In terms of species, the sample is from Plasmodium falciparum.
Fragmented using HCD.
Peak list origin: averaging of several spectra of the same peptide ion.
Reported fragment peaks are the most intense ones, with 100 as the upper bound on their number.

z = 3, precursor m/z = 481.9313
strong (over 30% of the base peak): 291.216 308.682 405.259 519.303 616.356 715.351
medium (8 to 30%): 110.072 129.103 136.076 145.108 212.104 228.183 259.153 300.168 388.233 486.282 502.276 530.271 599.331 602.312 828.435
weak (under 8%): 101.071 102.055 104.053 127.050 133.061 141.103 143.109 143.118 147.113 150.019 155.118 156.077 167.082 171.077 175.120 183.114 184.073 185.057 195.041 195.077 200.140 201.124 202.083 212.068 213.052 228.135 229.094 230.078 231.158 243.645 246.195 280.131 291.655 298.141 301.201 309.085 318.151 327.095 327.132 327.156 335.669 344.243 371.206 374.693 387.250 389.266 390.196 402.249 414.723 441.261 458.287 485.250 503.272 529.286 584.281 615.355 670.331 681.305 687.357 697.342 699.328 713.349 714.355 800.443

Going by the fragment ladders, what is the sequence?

At charge 3+, a precursor m/z of 481.9313 gives a neutral mass of 1442.772 Da.

Stepping through the y ions from the C-terminus, beginning from water plus a proton (19.018):
y1 291.216: +272.198 = K(+144.10)
y2 405.259: +114.043 = N
y3 519.303: +114.044 = N
y4 616.356: +97.053 = P
From the final y ion to the full peptide (MH+): 827.42 = residues not identified by this step

The b ions, taken from the N-terminus, build up from a proton (1.007):
b1 259.153: +258.146 = N with the terminal +144.10
b3 486.282: +227.129 = tentatively A + R, or L/I + N, or Q + V, order unknown
b5 715.351: +229.069 = tentatively D + N, order unknown
b6 828.435: +113.084 = L/I

That gives (+144.10)-N[227.129][229.069]LPNNK(+144.10); these steps do not settle the rest. I and L are not distinguished.

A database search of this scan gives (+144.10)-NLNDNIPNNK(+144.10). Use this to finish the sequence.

227.129 = LN (calculated 227.127)
229.069 = DN (calculated 229.070)
The whole peptide comes to 1442.772 Da, against 1442.772 measured.

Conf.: 99%
Annotated peaks: 145.108 -> whole tag; 200.140 -> LN-28 internal; 202.083 -> ND-28 internal; 212.104 -> PN internal; 228.135 -> LN internal; 229.094 -> NN internal; 230.078 -> ND internal; 231.158 -> a1; 259.153 -> b1; 291.216 -> y1; 300.168 -> y4-17(2+); 308.682 -> y4(2+); 344.243 -> a2; 387.250 -> y2-18; 388.233 -> y2-17; 405.259 -> y2; 458.287 -> a3; 486.282 -> b3; 502.276 -> y3-17; 503.272 -> y3-17+i; 519.303 -> y3; 584.281 -> b4-17; 599.331 -> y4-17; 616.356 -> y4; 687.357 -> a5; 697.342 -> b5-18; 715.351 -> b5; 800.443 -> a6; 828.435 -> b6